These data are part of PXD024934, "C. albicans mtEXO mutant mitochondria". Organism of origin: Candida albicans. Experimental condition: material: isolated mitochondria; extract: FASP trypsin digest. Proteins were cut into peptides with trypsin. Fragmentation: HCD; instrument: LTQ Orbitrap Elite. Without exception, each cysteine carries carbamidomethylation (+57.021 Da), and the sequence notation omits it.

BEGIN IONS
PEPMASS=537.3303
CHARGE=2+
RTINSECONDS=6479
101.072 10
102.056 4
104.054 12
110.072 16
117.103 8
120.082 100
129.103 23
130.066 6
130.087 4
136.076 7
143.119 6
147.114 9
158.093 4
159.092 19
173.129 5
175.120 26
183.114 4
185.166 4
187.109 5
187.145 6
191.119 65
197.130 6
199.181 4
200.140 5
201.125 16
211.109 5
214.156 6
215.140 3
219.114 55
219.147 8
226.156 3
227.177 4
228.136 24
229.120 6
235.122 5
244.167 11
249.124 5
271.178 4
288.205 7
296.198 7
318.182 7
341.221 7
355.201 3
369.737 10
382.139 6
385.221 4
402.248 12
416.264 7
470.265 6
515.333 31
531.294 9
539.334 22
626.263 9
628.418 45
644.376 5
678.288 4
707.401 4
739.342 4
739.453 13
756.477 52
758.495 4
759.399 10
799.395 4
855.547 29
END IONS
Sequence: AFVQILNIR (firm, 99%)
Formula: C50H84N14O12 | Monoisotopic mass: 1072.6393 Da | Share of listed intensity explained: 61% | Cleavages seen: 7 of 8 | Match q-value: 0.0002 | Taxon: Candida albicans | Precursor neutral mass: 1072.646 Da | Residues the ladder does not order: A1-F2
What each peak is: 101.072: imm. Q, 120.082: imm. F, 158.093: y1-NH3+, 175.120: y1+, 191.119: a2+, 199.181: internal-IL-CO, 200.140: internal-VQ-CO, 219.114: b2+, 227.177: internal-IL, 228.136: internal-VQ, 271.178: y2-NH3+, 288.205: y2+, 318.182: b3+, 341.221: internal-VQI, 385.221: y3-NH3+, 402.248: y3+, 515.333: y4+, 628.418: y5+, 739.453: y6-NH3+, 756.477: y6+, 855.547: y7+
Probably mixed in: LMHEDILDLDQLR (3+), giving 416.264: y3+, 531.294: y4+, 626.263: b5+, 644.376: y5+, 759.399: y6+